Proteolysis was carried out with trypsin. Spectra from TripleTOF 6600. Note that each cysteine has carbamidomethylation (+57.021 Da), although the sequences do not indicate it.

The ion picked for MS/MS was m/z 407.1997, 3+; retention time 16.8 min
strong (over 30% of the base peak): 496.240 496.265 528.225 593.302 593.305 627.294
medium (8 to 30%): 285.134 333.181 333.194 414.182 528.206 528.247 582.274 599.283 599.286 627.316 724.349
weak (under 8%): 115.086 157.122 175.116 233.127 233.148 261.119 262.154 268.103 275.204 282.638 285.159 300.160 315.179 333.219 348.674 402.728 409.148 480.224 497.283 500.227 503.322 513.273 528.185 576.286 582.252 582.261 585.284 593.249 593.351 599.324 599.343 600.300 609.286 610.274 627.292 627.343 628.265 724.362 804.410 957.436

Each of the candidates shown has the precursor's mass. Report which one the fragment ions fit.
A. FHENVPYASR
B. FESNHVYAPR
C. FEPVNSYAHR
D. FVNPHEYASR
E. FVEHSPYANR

A
b and y ions with a match: 9 for A, 1 for B, 1 for C, 4 for D and 1 for E.

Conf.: confident
Peak assignments: y1 175.12; y2 262.15; y3 333.19; y4 496.27; y5 593.31; b2 285.13; b3 414.18; b4 528.23; b5 627.29; b6 724.35; y3-H2O 315.18; y5-NH3 576.29; y9-NH3^2 528.25; b5-H2O 609.29; b5-NH3 610.27; a4 500.23; int HENV 480.22